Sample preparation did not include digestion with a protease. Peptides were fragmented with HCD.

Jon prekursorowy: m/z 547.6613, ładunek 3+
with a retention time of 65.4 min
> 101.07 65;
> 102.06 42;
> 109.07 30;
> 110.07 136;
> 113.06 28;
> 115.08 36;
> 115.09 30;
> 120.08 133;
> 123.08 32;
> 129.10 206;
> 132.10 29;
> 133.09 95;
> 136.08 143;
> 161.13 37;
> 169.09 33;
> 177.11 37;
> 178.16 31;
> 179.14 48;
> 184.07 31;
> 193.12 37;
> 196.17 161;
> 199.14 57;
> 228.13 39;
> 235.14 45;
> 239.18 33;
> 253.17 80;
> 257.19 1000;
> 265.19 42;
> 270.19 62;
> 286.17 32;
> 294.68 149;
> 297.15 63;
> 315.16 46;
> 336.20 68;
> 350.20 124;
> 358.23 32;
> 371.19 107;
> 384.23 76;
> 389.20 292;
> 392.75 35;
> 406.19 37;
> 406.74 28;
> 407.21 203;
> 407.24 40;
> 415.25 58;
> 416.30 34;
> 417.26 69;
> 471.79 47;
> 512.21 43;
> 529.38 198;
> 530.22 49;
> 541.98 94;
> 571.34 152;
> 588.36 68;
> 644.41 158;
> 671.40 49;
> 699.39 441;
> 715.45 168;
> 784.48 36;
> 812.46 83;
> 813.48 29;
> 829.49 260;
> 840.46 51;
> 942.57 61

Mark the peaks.
101.07 (imm(Q)), 120.08 (imm(F)), 132.10 (y1), 253.17 (b2-NH3), 265.19 (y4(2+)), 270.19 (b2), 286.17 (b5(2+)), 350.20 (b6(2+)), 358.23 (y6(2+)), 406.74 (b7(2+)), 415.25 (y7(2+)), 416.30 (y3), 417.26 (b3), 471.79 (y8(2+)), 529.38 (y4), 541.98 (parent-NH3(3+)), 571.34 (b5), 644.41 (y5), 671.40 (a6), 699.39 (b6), 715.45 (y6), 829.49 (y7), 942.57 (y8)

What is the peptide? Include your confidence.
LRFPGQLNADLRKL
P(correct): 99%

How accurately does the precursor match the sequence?
The calculated m/z equals 547.6580; accordingly, the error equals +6.0 ppm.

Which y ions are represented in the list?
y1, y3, y4, y5, y6, y7 and y8.

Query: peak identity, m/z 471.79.
You are looking at y8(2+) at m/z 471.79, which corresponds to the last 8 residues (LNADLRKL), charge 2+.

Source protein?
Tubulin beta-3 chain (Tubb3, Q9ERD7), residues 240 to 253 (other genes whose proteins hold it: 7).